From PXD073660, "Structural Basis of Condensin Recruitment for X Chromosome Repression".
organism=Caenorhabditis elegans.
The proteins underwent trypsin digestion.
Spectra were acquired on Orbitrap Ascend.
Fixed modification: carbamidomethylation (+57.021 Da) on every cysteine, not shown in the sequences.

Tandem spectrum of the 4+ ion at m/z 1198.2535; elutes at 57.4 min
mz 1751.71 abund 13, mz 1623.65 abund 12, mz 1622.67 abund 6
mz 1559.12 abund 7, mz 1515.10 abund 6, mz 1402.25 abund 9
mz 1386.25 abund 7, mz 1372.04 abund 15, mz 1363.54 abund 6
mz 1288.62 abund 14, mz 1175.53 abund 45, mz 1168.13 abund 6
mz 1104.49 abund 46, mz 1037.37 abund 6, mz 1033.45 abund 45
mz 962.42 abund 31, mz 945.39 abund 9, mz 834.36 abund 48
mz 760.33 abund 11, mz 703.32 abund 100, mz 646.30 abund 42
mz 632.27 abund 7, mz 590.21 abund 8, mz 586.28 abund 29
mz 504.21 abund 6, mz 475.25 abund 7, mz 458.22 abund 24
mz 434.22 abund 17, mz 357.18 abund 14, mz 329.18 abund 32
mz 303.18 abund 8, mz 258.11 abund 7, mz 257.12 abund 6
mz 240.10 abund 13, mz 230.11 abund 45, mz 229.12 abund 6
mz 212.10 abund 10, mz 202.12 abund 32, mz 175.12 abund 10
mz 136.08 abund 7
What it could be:
#1 [+42.0106]-TAVEQP[+15.9949]FDDDFANDYYDEDRYDPNYEQQLAAAQMGPDMQR - long shot, 25%
#2 [+42.0106]-TAVEQPFDDDFANDYYDEDRYDP[+15.9949]NYEQQLAAAQMGPDMQR - long shot, 10%
#3 none of these - likely, 65%
The fragments leave the site open.
Ions assigned for the leading candidate:
mz 1751.71 abund 13 <unknown>, mz 1623.65 abund 12 <b14>, mz 1622.67 abund 6 <unknown>
mz 1559.12 abund 7 <b25^2+>, mz 1515.10 abund 6 <unknown>, mz 1402.25 abund 9 <unknown>
mz 1386.25 abund 7 <unknown>, mz 1372.04 abund 15 <b22^2+>, mz 1363.54 abund 6 <unknown>
mz 1288.62 abund 14 <y12>, mz 1175.53 abund 45 <y11>, mz 1168.13 abund 6 <unknown>
mz 1104.49 abund 46 <y10>, mz 1037.37 abund 6 <unknown>, mz 1033.45 abund 45 <y9>
mz 962.42 abund 31 <y8>, mz 945.39 abund 9 <y8-NH3>, mz 834.36 abund 48 <y7>
mz 760.33 abund 11 <internal-PNYEQQ>, mz 703.32 abund 100 <y6>, mz 646.30 abund 42 <y5>
mz 632.27 abund 7 <internal-PNYEQ>, mz 590.21 abund 8 <unknown>, mz 586.28 abund 29 <unknown>
mz 504.21 abund 6 <internal-QP[+15.9949]FD>, mz 475.25 abund 7 <unknown>, mz 458.22 abund 24 <unknown>
mz 434.22 abund 17 <y3>, mz 357.18 abund 14 <internal-VEQ>, mz 329.18 abund 32 <unknown>
mz 303.18 abund 8 <y2>, mz 258.11 abund 7 <internal-EQ>, mz 257.12 abund 6 <internal-QQ>
mz 240.10 abund 13 <internal-EQ-H2O>, mz 230.11 abund 45 <internal-EQ-CO>, mz 229.12 abund 6 <internal-VE>
mz 212.10 abund 10 <internal-PN>, mz 202.12 abund 32 <unknown>, mz 175.12 abund 10 <y1>
mz 136.08 abund 7 <Y immonium>